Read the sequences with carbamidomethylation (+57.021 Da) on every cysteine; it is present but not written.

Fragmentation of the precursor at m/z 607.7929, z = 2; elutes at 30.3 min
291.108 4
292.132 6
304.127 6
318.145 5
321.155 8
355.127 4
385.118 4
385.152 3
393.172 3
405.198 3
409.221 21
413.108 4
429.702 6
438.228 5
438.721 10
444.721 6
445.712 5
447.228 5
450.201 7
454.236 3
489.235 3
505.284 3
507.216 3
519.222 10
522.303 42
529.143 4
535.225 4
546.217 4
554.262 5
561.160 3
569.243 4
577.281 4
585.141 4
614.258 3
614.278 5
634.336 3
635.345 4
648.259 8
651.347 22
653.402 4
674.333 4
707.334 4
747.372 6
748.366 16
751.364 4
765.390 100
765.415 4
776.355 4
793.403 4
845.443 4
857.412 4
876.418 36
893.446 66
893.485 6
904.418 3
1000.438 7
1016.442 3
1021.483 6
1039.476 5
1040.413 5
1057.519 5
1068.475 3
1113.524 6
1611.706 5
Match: TGYQNELAYR (prob. 99%)
Elemental formula: C53H79N15O18
Matched intensity: 65%
Peak annotations:
* 292.132 = int. YQ
* 304.127 = b3-H2O
* 321.155 = y2-NH3
* 409.221 = y3
* 438.228 = y7-H2O++
* 438.721 = y7-NH3++
* 447.228 = y7++
* 450.201 = b4
* 505.284 = y4-NH3
* 522.303 = y4
* 651.347 = y5
* 747.372 = y6-H2O
* 748.366 = y6-NH3
* 765.390 = y6
* 876.418 = y7-NH3
* 893.446 = y7
* 1039.476 = y8-NH3
* 1113.524 = y9

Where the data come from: Peptides were generated by digestion with trypsin. Spectra were acquired on timsTOF Pro.